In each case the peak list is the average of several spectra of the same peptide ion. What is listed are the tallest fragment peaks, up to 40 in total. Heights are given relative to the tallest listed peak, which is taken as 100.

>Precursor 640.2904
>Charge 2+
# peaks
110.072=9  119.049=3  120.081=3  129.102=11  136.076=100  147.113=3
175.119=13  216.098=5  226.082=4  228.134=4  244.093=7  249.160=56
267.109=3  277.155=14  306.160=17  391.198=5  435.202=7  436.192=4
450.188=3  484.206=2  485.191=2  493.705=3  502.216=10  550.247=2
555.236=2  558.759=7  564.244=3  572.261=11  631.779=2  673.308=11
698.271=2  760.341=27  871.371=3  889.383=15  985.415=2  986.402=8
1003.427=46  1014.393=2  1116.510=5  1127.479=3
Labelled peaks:
- y1, 175.12
- y2, 306.16
- y3, 435.20
- y4, 572.26
- y5, 673.31
- y6, 760.34
- y7, 889.38
- y8, 1003.43
- y8^2, 502.22
- y9, 1116.51
- y9^2, 558.76
- b2, 277.16
- b3, 391.20
- y4-17, 555.24
- y7-18, 871.37
- y7-18^2, 436.19
- y8-18, 985.42
- y8-17, 986.40
- y8-17^2, 493.71
- y9-17^2, 550.25
- a2, 249.16
- p-17^2, 631.78
- internal-NE-28, 216.10
- internal-NE-18, 226.08
- internal-LN, 228.13
- internal-NE, 244.09
- internal-HE, 267.11
- H immonium, 110.07
- Y immonium, 136.08
Possible peptides:
- YLNESTHEMR | 99%
PTMs: none; Monoisotopic mass: 1278.5663 Da; Share of listed intensity explained: 91%; Cleavages seen: 9 of 9; Taxon: Escherichia coli

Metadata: Origin (species): Escherichia coli. Fragmentation = HCD.